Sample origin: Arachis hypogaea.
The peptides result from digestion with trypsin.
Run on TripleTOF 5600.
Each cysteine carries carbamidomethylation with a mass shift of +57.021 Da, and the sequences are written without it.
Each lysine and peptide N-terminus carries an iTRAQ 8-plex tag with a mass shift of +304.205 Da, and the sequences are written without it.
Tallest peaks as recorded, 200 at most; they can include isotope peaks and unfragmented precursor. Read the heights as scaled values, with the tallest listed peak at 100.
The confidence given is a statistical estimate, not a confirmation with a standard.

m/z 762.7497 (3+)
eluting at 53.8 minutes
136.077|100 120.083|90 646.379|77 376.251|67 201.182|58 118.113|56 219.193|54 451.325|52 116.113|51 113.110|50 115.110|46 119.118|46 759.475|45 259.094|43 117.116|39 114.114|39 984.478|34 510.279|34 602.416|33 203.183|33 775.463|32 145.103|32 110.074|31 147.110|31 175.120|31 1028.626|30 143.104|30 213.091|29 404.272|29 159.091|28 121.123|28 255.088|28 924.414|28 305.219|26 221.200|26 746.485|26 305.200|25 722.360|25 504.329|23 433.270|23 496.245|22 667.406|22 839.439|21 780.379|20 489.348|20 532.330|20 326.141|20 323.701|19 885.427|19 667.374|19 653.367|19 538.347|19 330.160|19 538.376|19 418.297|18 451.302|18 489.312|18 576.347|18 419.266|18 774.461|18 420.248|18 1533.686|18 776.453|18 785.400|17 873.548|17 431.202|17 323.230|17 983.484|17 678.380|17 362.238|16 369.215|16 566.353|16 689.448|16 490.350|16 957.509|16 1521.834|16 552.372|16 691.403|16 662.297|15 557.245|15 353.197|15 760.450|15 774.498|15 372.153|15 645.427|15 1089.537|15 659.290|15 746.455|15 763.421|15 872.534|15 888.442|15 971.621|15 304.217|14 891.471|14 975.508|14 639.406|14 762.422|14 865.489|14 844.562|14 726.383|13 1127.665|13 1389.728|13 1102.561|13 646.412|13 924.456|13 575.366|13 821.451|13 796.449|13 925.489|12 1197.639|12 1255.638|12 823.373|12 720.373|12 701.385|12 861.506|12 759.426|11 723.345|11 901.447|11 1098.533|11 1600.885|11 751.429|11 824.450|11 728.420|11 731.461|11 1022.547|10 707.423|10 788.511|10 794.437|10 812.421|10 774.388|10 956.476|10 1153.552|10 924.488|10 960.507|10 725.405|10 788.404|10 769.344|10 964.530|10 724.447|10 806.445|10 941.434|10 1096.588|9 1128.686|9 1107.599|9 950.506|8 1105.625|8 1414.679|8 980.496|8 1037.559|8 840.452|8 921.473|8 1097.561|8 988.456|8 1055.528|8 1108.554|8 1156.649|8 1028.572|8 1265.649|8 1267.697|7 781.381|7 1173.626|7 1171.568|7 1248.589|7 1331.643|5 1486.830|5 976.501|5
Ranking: {"GAAAAIIVYDITTPDSFTR": "99%"}
Modifications: only the fixed ones; Elemental formula: C96[13C]7H164N25[15N]O32; Precursor mass error: +2.7 ppm; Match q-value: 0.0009; Order taken from the database: Y9-I11, P14-T18
Labelled peaks: 136.077 [imm Y], 646.379 [b5+], 118.113 [tag reporter], 116.113 [tag reporter], 113.110 [tag reporter], 115.110 [tag reporter], 119.118 [tag reporter], 759.475 [b6+], 117.116 [tag reporter], 114.114 [tag reporter], 175.120 [y1+], 722.360 [y6+], 433.270 [b2+], 362.238 [b1+], 872.534 [b7+], 971.621 [b8+], 844.562 [a7+], 924.456 [y8+], 812.421 [y14-NH3++], 1414.679 [y12+]